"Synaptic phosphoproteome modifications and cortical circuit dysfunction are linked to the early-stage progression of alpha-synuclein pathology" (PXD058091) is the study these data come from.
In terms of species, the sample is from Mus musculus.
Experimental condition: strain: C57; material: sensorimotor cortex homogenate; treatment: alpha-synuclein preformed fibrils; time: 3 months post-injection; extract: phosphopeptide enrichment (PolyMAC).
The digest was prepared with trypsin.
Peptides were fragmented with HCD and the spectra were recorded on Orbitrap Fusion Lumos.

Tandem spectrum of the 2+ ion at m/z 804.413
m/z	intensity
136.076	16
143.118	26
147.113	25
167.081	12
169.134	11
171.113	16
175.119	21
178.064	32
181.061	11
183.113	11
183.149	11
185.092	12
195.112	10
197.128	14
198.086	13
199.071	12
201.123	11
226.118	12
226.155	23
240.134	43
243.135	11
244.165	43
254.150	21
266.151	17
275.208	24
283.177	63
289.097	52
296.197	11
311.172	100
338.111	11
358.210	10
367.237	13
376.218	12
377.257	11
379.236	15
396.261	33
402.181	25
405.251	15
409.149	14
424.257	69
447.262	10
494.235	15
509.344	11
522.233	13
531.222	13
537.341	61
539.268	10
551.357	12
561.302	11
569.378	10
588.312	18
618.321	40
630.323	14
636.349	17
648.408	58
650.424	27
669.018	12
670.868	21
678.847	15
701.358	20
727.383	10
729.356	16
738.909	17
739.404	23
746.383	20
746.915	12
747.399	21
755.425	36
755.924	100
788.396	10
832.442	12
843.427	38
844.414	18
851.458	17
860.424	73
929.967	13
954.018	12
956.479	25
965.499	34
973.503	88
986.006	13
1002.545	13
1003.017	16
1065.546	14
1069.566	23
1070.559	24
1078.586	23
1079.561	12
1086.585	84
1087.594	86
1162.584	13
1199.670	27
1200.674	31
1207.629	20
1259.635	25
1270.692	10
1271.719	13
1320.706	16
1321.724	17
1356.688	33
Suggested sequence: GIS(ph)ALLLNQGNGDKK
Match confidence: 0.99
Matched intensity: 42%
Bonds covered: 12 of 14
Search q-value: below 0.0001
Neutral mass: 1606.811 Da
Residues the ladder does not order: G1-I2, G12-D13
Annotation: y(1) +K 147.11, y(2) +K 275.21, y(4) +GD 447.26, y(5) +N 561.30, y(6) +G 618.32, y(7) +Q 746.38, y(8) +N 860.42, y(9) +L 973.50, y(10) +L 1086.59, y(11) +L 1199.67, y(12) +A 1270.69, b(2) +GI 171.11, b(3) +S(ph) 338.11, b(4) +A 409.15, b(5) +L 522.23, y(7)-NH3 729.36, y(9)-NH3 956.48, y(10)-NH3 1069.57, b(3)-H3PO4 240.13, b(4)-H3PO4 311.17, b(5)-H3PO4 424.26, b(6)-H3PO4 537.34, b(7)-H3PO4 650.42, a(2) 143.12, a(5) 494.24, p-H3PO4^2+ 755.43, y(10) iso1 1087.59, y(11) iso1 1200.67